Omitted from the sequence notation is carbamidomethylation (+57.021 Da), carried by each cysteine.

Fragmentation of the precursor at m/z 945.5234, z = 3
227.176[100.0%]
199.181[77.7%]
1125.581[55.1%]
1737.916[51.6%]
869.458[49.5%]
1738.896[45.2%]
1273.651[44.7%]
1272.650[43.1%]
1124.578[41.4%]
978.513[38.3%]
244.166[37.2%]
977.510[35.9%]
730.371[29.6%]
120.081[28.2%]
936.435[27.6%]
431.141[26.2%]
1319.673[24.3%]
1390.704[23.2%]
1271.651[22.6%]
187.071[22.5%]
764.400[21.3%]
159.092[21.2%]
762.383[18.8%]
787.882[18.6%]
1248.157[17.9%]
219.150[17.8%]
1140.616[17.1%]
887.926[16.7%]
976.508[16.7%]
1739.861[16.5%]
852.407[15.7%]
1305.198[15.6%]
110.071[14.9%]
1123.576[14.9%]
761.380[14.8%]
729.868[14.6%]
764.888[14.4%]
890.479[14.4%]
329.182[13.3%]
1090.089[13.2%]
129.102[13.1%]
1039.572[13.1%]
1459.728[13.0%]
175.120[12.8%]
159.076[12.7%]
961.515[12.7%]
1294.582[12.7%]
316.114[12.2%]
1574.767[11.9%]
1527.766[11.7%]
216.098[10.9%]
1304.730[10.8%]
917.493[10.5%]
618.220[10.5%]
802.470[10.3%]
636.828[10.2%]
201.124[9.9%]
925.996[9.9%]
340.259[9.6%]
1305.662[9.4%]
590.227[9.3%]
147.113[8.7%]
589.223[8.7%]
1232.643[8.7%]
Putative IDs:
#1 ILLSQTTGVAIPLHASSLDDVSLASTPK: confident, 99%
PTMs: none
Molecular formula: C125H212N32O42
Bond coverage: 16 of 27
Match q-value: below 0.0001
Organism: Homo sapiens
Observed mass: 2833.548 Da
Order taken from the database: S4-Q5, G8-V9, P12-L13, S17-D19, V21-T26
Assigned peaks: 110.071: imm(H); 129.102: y1-H2O; 147.113: y1; 199.181: a2; 227.176: b2; 244.166: y2; 329.182: LSQ internal; 340.259: b3; 802.470: y8; 869.458: y17^2; 917.493: y9; 925.996: y18^2; 961.515: y19^2; 1039.572: y21^2; 1090.089: y22^2; 1140.616: y23^2; 1232.643: y12; 1248.157: y25^2; 1319.673: y13; 1390.704: y14; 1527.766: y15; 1737.916: y17

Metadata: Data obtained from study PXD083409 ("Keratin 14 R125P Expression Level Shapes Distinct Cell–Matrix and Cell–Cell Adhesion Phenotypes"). Organism of origin: Homo sapiens. Conditions of this sample: material: integrin adhesion complexes from keratinocytes; time: 72 h culture; extract: DTBP-crosslinked integrin adhesion complex isolation, in-gel trypsin digestion. The sample was digested using trypsin. Source instrument: Q Exactive HF.